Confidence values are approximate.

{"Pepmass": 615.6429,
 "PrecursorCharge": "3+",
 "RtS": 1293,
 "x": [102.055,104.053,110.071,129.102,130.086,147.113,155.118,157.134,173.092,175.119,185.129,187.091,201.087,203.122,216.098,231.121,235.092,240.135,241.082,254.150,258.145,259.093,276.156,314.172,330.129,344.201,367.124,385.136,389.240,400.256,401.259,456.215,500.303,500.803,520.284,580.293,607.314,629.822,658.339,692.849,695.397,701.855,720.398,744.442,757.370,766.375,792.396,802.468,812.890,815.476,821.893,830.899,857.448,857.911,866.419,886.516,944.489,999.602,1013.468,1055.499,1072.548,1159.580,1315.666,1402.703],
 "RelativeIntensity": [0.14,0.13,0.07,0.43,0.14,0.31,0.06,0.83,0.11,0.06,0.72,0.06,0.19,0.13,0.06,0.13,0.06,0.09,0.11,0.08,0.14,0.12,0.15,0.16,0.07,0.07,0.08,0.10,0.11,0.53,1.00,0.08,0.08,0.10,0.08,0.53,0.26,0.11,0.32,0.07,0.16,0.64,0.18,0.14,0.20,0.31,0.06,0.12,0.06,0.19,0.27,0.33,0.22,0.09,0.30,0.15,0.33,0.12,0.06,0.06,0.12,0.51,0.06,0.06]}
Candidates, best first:
#1 LAEESGVSQSHLSMLEK (confidence 99%)
Monoisotopic mass: 1843.8986 Da; Cleavages seen: 15 of 16; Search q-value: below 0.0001; Protein: Cro repressor family Helix-turn-helix motif containing protein (MMP1447, Q6LXA5); Residues: 33-49; Protein's organism: Methanococcus maripaludis
Fragment assignments: 102.06 [imm(E)] | 104.05 [imm(M)] | 110.07 [imm(H)] | 129.10 [y1-H2O] | 130.09 [y1-NH3] | 147.11 [y1] | 157.13 [a2] | 173.09 [AE-CO internal] | 185.13 [b2] | 201.09 [AE internal] | 216.10 [SQ internal] | 241.08 [EE-H2O internal] | 258.15 [y2-H2O] | 259.09 [EE internal] | 276.16 [y2] | 314.17 [b3] | 330.13 [AEE internal] | 389.24 [y3] | 520.28 [y4] | 580.29 [y10++] | 607.31 [y5] | 629.82 [y11++] | 658.34 [y12++] | 692.85 [y13-H2O++] | 701.86 [y13++] | 720.40 [y6] | 757.37 [y14-H2O++] | 766.38 [y14++] | 821.89 [y15-H2O++] | 830.90 [y15++] | 857.91 [y16-NH3++] | 866.42 [y16++] | 944.49 [y8] | 1072.55 [y9] | 1159.58 [y10] | 1315.67 [y12] | 1402.70 [y13]

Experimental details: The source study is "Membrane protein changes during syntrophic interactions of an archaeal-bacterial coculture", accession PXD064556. The study covers Nitratidesulfovibrio vulgaris str. Hildenborough and Methanococcus maripaludis S2. Sample conditions: treatment: monoculture; material: whole cells; medium: CCMA medium, anaerobic, 37 °C; time: stationary phase. Proteolysis was carried out with trypsin. Fragmentation: HCD; instrument: Orbitrap Exploris 480.